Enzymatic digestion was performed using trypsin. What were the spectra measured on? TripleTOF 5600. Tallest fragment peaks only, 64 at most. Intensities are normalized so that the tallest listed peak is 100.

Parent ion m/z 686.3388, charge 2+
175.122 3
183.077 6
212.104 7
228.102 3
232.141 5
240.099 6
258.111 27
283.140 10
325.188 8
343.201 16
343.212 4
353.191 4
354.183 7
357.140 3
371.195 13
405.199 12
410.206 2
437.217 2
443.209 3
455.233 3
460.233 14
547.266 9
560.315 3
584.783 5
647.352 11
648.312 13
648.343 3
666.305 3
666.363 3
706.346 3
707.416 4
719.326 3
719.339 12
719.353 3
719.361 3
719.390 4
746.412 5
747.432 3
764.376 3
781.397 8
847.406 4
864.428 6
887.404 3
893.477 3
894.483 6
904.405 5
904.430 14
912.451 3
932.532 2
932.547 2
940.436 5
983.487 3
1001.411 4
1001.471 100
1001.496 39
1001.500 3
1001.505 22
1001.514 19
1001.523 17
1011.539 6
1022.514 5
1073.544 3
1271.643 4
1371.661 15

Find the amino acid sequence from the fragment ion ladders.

Taking the precursor at m/z 686.3388 with its charge of 2+, we get a neutral mass of 1370.663 Da.

Reading from the C-terminal end, the y series starts at water plus a proton (19.018):
y1 175.122: +156.104 = R
y2 232.141: +57.019 = G
y4 460.233: +228.092 = perhaps D + L/I, or E + V, or M + P, or N + N (order unknown)
y5 547.266: +87.033 = S
y6 648.312: +101.046 = T
y7 719.353: +71.041 = A
y8 847.406: +128.053 = Q
y9 904.430: +57.024 = G
y10 1001.471: +97.041 = P
Difference between MH+ and the last y ion: 370.20 = a gap, not read here

Reading the b ions from the N-terminus, with a proton (1.007) as the start:
b ion 258.111: +257.104 = perhaps A + W, or E + Q (order unknown)
b ion 371.195: +113.084 = L/I
b ion 912.451: +541.256 = a gap, not read here

Sequence with mass gaps: (257.104 Da)LPGQATS(228.092 Da)GR. Read L as L or I.

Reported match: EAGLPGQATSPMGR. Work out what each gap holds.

EAG weighs 257.101, for the gap of 257.104.
PM weighs 228.093, for the gap of 228.092.
The peptide's calculated mass is 1370.661 Da.

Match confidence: very strong, 99%
Peak identities:
175.122  y1
183.077  b2-H2O
232.141  y2
240.099  b3-H2O
258.111  b3
283.140  int. PGQ
325.188  int. GLPG
371.195  b4
443.209  y4-NH3
460.233  y4
547.266  y5
648.312  y6
706.346  b8-H2O
719.353  y7
847.406  y8
887.404  y9-NH3
904.430  y9
912.451  b10
983.487  y10-H2O
1001.471  y10
1371.661  precursor